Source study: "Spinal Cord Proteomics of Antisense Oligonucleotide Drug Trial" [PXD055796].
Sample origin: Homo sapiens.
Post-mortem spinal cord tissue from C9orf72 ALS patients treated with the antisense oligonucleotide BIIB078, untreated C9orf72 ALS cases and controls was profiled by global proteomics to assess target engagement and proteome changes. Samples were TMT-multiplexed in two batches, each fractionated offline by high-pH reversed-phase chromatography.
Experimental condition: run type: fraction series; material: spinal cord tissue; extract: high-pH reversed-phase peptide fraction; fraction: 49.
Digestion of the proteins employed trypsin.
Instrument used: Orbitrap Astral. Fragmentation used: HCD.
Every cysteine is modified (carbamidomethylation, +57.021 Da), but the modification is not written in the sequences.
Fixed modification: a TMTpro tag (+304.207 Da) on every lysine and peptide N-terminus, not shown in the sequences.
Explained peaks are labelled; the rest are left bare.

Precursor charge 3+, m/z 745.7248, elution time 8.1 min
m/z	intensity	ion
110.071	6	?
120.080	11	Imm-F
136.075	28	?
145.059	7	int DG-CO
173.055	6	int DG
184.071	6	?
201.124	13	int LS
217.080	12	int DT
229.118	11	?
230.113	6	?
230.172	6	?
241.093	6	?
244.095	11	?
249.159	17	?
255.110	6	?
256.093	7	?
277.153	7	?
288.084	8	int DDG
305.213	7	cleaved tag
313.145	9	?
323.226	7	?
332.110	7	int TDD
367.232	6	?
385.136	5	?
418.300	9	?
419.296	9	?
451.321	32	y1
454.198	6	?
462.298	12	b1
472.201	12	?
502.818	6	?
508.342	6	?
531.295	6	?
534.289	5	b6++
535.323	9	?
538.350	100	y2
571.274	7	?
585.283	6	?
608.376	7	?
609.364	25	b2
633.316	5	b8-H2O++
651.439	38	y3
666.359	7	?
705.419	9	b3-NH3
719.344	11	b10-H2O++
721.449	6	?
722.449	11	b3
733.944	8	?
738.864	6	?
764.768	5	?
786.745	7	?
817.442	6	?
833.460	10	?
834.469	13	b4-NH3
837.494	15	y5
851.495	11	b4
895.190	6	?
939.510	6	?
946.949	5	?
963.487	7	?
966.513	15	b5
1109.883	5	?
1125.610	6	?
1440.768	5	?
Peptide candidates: {"R[+0.9840]FLEDTTDDGELSK": "90%"}
PTMs: citrullination on R1
Elemental formula: C84[13C]14H157N19[15N]4O35
Calculated monoisotopic mass: 2234.1564 Da
Error: -1.7 ppm
Matched intensity: 54%
Bonds covered: 10 of 13
From protein: Septin-4 (SEPTIN4, O43236)
Residues: 23-36
Taxon: Homo sapiens
Measured neutral mass: 2234.153 Da
Stretches of unproven order: T7-D9, G10-E11